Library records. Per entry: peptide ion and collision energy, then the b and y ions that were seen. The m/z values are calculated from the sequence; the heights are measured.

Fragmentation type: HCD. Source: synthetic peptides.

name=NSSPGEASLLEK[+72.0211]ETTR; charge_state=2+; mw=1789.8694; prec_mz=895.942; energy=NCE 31
175.12[543] "y1" | 202.08[999] "b2" | 276.17[64] "y2" |
289.11[197] "b3" | 377.21[161] "y3" | 386.17[21] "b4" |
443.19[66] "b5" | 506.26[230] "y4" | 531.30[2] "y8++" |
572.23[37] "b6" | 610.33[12] "y10++" | 643.27[45] "b7" |
706.37[399] "y5" | 751.89[839] "y13++" | 795.40[224] "y14++" |
835.42[523] "y6" | 843.38[4] "b9" | 948.50[649] "y7" |
1061.58[315] "y8" | 1085.51[5] "b11" | 1148.62[631] "y9" |
1219.65[595] "y10" | 1348.70[103] "y11" | 1405.72[225] "y12" |
1502.77[677] "y13"
$$$$

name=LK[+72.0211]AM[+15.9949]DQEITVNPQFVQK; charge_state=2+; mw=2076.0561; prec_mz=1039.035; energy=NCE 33
147.11[72] "y1" | 275.17[159] "y2" | 314.21[505] "b2" |
374.24[196] "y3" | 385.24[373] "b3" | 521.31[275] "y4" |
532.28[96] "b4" | 647.31[64] "b5" | 746.42[999] "y6" |
860.46[679] "y7" | 904.41[159] "b7" | 959.53[212] "y8" |
1017.49[454] "b8" | 1060.58[506] "y9" | 1173.66[310] "y10" |
1302.71[134] "y11" | 1430.76[94] "y12" | 1545.79[109] "y13"
$$$$

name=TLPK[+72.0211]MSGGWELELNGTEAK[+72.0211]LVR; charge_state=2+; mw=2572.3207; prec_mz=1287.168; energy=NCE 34
175.12[999] "y1" | 215.14[155] "b2" | 274.19[203] "y2" |
387.27[385] "y3" | 512.31[78] "b4" | 587.39[169] "y4" |
658.42[500] "y5" | 787.47[299] "y6" | 888.51[217] "y7" |
945.54[622] "y8" | 1059.58[723] "y9" | 1172.66[742] "y10" |
1301.71[784] "y11" | 1414.79[578] "y12" | 1543.83[499] "y13" |
1729.91[125] "y14" | 1843.95[146] "y16" | 1930.99[295] "y17"
$$$$

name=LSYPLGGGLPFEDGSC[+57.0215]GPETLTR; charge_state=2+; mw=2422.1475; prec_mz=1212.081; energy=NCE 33
175.12[294] "y1" | 201.12[114] "b2" | 276.17[109] "y2" |
364.19[58] "b3" | 389.25[92] "y3" | 461.24[62] "b4" |
490.30[225] "y4" | 716.39[98] "y6" | 773.42[220] "y7" |
783.35[82] "y14++" | 858.47[88] "b9" | 933.45[134] "y8" |
1030.49[55] "y20++" | 1077.50[709] "y10" | 1192.53[200] "y11" |
1321.57[171] "y12" | 1468.64[71] "y13" | 1565.69[999] "y14" |
1849.84[59] "y18"
$$$$

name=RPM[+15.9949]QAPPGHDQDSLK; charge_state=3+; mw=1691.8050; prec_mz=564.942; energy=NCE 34
147.11[393] "y1" | 254.16[173] "b2" | 260.20[49] "y2" |
265.13[257] "b4++" | 300.65[393] "b5++" | 347.23[226] "y3" |
349.18[119] "b6++" | 401.20[102] "b3" | 421.70[293] "y7++" |
462.26[63] "y4" | 494.74[134] "b9++" | 498.74[164] "y9++" |
529.26[434] "b4" | 547.27[450] "y10++" | 552.26[214] "b10++" |
590.31[127] "y5" | 600.29[999] "b5" | 616.29[72] "b11++" |
673.80[434] "b12++" | 697.35[82] "b6" | 705.34[347] "y6" |
717.31[212] "b13++" | 842.40[198] "y7" | 851.42[310] "b8" |
899.42[295] "y8" | 996.47[777] "y9" | 1093.53[249] "y10"
$$$$

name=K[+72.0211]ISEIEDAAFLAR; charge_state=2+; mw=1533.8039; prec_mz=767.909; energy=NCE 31
175.12[999] "y1" | 246.16[376] "y2" | 314.21[899] "b2" |
359.24[40] "y3" | 382.21[19] "y7++" | 401.24[319] "b3" |
503.27[44] "y9++" | 506.31[89] "y4" | 530.28[246] "b4" |
577.35[84] "y5" | 611.31[270] "y11++" | 643.37[70] "b5" |
648.38[405] "y6" | 680.85[12] "b12++" | 763.41[170] "y7" |
772.41[16] "b6" | 887.44[30] "b7" | 892.45[365] "y8" |
1005.54[365] "y9" | 1134.58[126] "y10" | 1176.58[44] "b10" |
1221.61[608] "y11" | 1334.70[49] "y12"
$$$$

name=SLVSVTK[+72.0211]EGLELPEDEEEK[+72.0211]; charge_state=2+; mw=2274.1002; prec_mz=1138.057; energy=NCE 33
201.12[276] "b2" | 300.19[100] "b3" | 387.22[129] "b4" |
587.34[34] "b6" | 947.38[999] "y7" | 1060.47[247] "y8" |
1189.51[100] "y9" | 1302.59[53] "y10" | 1359.62[228] "y11" |
1488.66[159] "y12" | 1688.77[81] "y13" | 1789.82[77] "y14"
$$$$

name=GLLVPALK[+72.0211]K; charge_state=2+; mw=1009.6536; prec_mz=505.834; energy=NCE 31
147.11[55] "y1" | 171.11[250] "b2" | 284.20[661] "b3" |
314.71[213] "y5++" | 347.23[184] "y2" | 364.24[20] "y6++" |
383.27[30] "b4" | 460.31[98] "y3" | 480.32[3] "b5" |
531.35[43] "y4" | 628.40[999] "y5" | 727.47[155] "y6" |
840.56[50] "y7" | 864.56[4] "b8"
$$$$

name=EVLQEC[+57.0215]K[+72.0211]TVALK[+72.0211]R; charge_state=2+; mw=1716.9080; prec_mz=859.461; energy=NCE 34
175.12[602] "y1" | 229.12[659] "b2" | 342.20[116] "b3" |
375.24[378] "y2" | 488.32[421] "y3" | 559.36[999] "y4" |
658.42[462] "y5" | 759.47[869] "y6" | 959.59[487] "y7"
$$$$

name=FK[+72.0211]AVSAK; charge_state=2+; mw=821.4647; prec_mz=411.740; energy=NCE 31
147.11[423] "y1" | 202.63[6] "y4++" | 218.15[120] "y2" |
303.17[6] "b5++" | 305.18[268] "y3" | 338.21[122] "y6++" |
348.19[263] "b2" | 404.25[139] "y4" | 419.23[160] "b3" |
475.29[999] "y5" | 518.30[40] "b4" | 605.33[9] "b5" |
675.40[427] "y6"
$$$$

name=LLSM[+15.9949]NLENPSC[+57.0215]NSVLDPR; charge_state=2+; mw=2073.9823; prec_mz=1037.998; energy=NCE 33
175.12[70] "y1" | 227.18[37] "b2" | 272.17[999] "y2" |
314.21[42] "b3" | 387.20[13] "y3" | 500.28[12] "y4" |
599.35[4] "y5" | 686.38[11] "y6"
$$$$